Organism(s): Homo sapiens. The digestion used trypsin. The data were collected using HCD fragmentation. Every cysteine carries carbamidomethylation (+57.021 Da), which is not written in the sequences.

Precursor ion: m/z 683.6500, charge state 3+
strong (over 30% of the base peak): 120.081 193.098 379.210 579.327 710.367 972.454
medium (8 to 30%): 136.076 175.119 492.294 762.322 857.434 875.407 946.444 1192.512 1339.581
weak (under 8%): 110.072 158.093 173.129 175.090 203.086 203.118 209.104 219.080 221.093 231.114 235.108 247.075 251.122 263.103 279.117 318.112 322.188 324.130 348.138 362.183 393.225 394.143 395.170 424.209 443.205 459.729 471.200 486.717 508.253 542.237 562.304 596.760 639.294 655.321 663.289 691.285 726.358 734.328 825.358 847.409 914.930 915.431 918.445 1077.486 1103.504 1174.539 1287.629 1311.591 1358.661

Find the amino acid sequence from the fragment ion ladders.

The precursor at m/z 683.6500, charge 3+, has a neutral mass of 2047.928 Da.

From a start of water plus a proton (19.018), the y ions read from the C-terminal end:
y1 175.119: +156.101 = R
y2 322.188: +147.069 = F
y3 379.210: +57.022 = G
y4 492.294: +113.084 = L/I
y5 579.327: +87.033 = S
y6 710.367: +131.040 = M
y7 857.434: +147.067 = F
y8 972.454: +115.020 = D
y9 1103.504: +131.050 = M
y10 1174.539: +71.035 = A
y11 1287.629: +113.090 = L/I
y12 1358.661: +71.032 = A
From the end of the y ladder to the whole peptide (MH+): 690.27 = a gap (residues unknown)

In the b series, reading runs from the N-terminus and begins at a proton (1.007):
b2 221.093: +220.086 = possibly G + Y (order not shown)
b(n) 691.285: +470.192 = a gap (residues unknown)
b(n) 762.322: +71.037 = A
b(n) 875.407: +113.085 = L/I
b(n) 946.444: +71.037 = A
b(n) 1077.486: +131.042 = M
b(n) 1192.512: +115.026 = D
b(n) 1339.581: +147.069 = F

Together the steps give <gap 220.086><gap 470.192>ALAMDFMSLGFR, with each open stretch written as its mass. Each L may be isoleucine.

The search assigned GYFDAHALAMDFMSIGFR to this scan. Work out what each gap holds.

GY weighs 220.085, for the gap of 220.086.
FDAH weighs 470.191, for the gap of 470.192.
Its calculated mass is 2047.928 Da, and the precursor gives 2047.928.

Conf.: confident, 99%
Peak annotations:
  579.327 y5
  710.367 y6
  120.081 imm F
  379.210 y3
  193.098 a2
  972.454 y8
  1192.512 b11
  492.294 y4
  857.434 y7
  946.444 b9
  136.076 imm Y
  875.407 b8
  762.322 b7
  1339.581 b12
  175.119 y1
  221.093 b2
  235.108 int. FD-CO
  1174.539 y10
  1103.504 y9
  247.075 int. MD
  322.188 y2
  362.183 y3-NH3
  691.285 b6
  1077.486 b10
  915.431 y16²⁺ 13C
  263.103 int. FD
  251.122 int. FM-CO
  914.930 y16²⁺
  318.112 int. AMD
  209.104 int. AH
  1287.629 y11
  1358.661 y12
  110.072 imm H
  471.200 int. FDAH
  395.170 int. DAHA
  596.760 b11²⁺
  219.080 int. MS
  158.093 y1-NH3
  663.289 a6
  734.328 a7
  393.225 int. AHAL
  847.409 a8
  562.304 y5-NH3
  175.090 int. AM-CO
  394.143 int. MDF
  1311.591 a12
  324.130 int. DAH
  279.117 int. FM
  203.086 int. AM
  918.445 a9